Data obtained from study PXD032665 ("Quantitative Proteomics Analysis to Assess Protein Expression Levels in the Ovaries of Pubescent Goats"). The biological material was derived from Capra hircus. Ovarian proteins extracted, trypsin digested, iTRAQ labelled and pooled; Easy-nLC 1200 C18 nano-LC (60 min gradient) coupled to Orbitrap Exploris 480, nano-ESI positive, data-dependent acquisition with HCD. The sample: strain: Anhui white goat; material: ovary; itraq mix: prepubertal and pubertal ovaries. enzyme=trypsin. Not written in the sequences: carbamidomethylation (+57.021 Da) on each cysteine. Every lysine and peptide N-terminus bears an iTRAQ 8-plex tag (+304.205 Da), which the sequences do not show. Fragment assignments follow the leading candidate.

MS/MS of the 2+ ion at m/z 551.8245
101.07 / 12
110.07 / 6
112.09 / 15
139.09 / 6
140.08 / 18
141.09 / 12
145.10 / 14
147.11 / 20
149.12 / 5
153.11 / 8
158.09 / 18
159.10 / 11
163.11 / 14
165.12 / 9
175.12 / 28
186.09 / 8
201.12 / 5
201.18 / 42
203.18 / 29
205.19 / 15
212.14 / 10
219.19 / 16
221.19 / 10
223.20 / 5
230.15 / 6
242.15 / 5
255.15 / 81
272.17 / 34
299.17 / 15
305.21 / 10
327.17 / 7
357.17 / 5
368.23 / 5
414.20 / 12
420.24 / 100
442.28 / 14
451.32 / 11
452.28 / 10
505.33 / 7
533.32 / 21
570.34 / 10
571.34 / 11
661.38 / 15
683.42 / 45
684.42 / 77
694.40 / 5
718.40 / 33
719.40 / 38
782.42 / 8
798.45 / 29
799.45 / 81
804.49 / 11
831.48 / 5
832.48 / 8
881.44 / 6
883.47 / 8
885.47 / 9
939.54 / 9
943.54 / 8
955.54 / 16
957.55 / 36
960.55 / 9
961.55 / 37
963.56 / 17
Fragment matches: 175.12: y1 +R | 272.17: y2 +P | 442.28: y4 +GL | 570.34: y5 +Q | 683.42: y6 +I | 420.24: b1 +D | 533.32: b2 +I | 661.38: b3 +Q | 718.40: b4 +G | 831.48: b5 +L | 158.09: y1-NH3 | 255.15: y2-NH3 | 368.23: y3-NH3 | 505.33: a2 | 299.17: int. IQG | 101.07: Q immonium | 112.09: R-NH3 immonium | 305.21: cleaved tag
Top candidate: DIQGLPR [0.98]
Elemental formula: C41[13C]7H83N14[15N]O14; Matched intensity: 39%; Backbone bonds with an ion: 6 of 6; Source protein: EH domain containing 2 (EHD2, A0A452EA50)